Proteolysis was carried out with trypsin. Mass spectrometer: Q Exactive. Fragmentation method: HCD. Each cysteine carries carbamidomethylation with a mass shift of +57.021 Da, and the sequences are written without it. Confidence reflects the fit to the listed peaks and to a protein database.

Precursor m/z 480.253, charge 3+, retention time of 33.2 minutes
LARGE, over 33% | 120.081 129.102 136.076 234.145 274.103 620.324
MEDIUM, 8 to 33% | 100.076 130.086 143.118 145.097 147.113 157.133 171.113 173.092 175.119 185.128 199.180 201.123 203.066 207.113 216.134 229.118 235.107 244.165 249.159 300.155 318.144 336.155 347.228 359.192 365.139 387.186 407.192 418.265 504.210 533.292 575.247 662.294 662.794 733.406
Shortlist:
#1 ATYAIDAISDAISK	99%
Mods: none | Formula: C63H103N15O23 | Calculated monoisotopic mass: 1437.7351 Da | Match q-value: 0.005 | Neutral mass: 1437.737 Da | Specificity: one end was not made by the enzyme | Residues the ladder does not order: A1-T2, I5-A7
Fragment annotation: 129.102 -> y1-H2O, 130.086 -> y1-NH3, 136.076 -> immonium Y, 145.097 -> a2, 147.113 -> y1, 157.133 -> int. AI-CO, 173.092 -> b2, 185.128 -> int. AI, 201.123 -> y4-NH3++, 203.066 -> int. SD, 207.113 -> int. YA-CO, 216.134 -> y2-H2O, 229.118 -> int. ID, 234.145 -> y2, 235.107 -> int. YA, 274.103 -> int. SDA, 300.155 -> int. AID, 318.144 -> b3-H2O, 336.155 -> b3, 347.228 -> y3, 387.186 -> int. DAIS, 407.192 -> b4, 418.265 -> y4, 533.292 -> y5, 620.324 -> y6, 733.406 -> y7